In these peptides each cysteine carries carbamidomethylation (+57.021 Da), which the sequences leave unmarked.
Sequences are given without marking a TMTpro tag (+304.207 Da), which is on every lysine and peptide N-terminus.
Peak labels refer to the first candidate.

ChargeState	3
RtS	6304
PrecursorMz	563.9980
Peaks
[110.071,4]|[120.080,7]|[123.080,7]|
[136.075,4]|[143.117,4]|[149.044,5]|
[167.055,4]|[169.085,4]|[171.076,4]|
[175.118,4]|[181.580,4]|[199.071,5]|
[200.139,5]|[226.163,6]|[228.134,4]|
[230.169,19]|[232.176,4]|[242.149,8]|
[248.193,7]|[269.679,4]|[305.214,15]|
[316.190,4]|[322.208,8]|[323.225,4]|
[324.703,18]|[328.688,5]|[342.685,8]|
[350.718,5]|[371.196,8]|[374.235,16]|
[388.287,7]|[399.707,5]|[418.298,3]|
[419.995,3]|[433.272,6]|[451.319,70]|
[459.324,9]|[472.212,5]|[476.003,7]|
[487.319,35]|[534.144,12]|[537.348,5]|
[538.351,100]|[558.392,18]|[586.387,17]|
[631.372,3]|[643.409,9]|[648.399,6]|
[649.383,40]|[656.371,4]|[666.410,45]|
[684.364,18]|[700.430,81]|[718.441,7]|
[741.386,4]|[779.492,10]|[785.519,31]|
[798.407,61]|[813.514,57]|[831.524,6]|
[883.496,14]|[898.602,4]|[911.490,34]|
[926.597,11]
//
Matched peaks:
451.319 → y1
226.163 → y1++
538.351 → y2
269.679 → y2++
666.410 → y3
779.492 → y4
472.212 → b1
684.364 → b3
741.386 → b4
798.407 → b5
911.490 → b6
648.399 → y3-H2O
649.383 → y3-NH3
324.703 → y3-H2O++
487.319 → b2-H3PO4
586.387 → b3-H3PO4
643.409 → b4-H3PO4
700.430 → b5-H3PO4
813.514 → b6-H3PO4
926.597 → b7-H3PO4
656.371 → a3
883.496 → a6
228.134 → int. GGL
242.149 → int. LQ
305.214 → intact tag
Leading candidate: S[Phospho]IVGGLLQSK - 0.99
Modifications: phosphorylation on S1 | Chemical formula: C60[13C]14H131N14[15N]4O23P | Precursor error: -0.1 ppm | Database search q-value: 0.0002 | Taxon: Mus musculus | Order not shown by the fragments: I2-V3

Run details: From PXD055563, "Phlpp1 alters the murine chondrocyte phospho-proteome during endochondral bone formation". Source organism: Mus musculus. Sample details: material: chondrocytes; extract: phosphopeptide enriched (Fe-NTA); fraction: 11. For digestion, trypsin was used. Run on Orbitrap Fusion Lumos.